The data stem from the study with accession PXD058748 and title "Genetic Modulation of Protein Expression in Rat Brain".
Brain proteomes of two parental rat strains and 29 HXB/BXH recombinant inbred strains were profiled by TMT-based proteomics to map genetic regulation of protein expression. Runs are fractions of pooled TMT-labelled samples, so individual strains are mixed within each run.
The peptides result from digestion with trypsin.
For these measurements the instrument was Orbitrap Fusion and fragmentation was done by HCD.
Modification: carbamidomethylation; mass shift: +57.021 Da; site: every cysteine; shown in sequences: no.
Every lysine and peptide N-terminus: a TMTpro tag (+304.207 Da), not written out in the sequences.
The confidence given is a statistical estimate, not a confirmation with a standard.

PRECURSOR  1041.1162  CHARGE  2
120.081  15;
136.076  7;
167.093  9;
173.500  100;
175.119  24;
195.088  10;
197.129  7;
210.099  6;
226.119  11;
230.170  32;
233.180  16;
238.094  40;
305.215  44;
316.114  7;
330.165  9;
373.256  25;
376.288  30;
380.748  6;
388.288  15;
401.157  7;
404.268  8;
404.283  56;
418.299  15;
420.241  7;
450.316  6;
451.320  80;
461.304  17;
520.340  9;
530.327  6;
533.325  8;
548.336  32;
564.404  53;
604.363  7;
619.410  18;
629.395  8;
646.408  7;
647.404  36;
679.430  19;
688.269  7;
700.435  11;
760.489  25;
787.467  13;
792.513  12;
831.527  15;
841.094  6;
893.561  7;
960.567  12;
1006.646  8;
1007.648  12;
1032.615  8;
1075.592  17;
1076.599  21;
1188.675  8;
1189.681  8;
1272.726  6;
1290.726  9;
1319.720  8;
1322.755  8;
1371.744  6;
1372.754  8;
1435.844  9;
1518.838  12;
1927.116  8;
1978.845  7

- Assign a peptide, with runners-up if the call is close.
  1. VGSVLAEDLTLDLK (prob. 99%)

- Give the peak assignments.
  451.32 (y1); 564.40 (y2); 679.43 (y3); 792.51 (y4); 893.56 (y5); 1006.65 (y6); 404.28 (b1); 461.30 (b2); 548.34 (b3); 647.40 (b4); 760.49 (b5); 831.53 (b6); 960.57 (b7); 1075.59 (b8); 1188.68 (b9); 530.33 (b3-18); 629.40 (b4-18); 376.29 (a1); 520.34 (a3); 619.41 (a4); 1032.62 (parent-17^2); 316.11 (internal AED); 330.17 (internal DLT); 305.22 (whole tag); 1076.60 (b8+i); 1189.68 (b9+i)

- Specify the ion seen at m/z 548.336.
  mz=548.336; ion=b3; description=the first 3 residues (VGS), charge 1+

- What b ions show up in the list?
  b1, b2, b3, b4, b5, b6, b7, b8 and b9.

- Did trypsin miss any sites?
  The peptide contains none.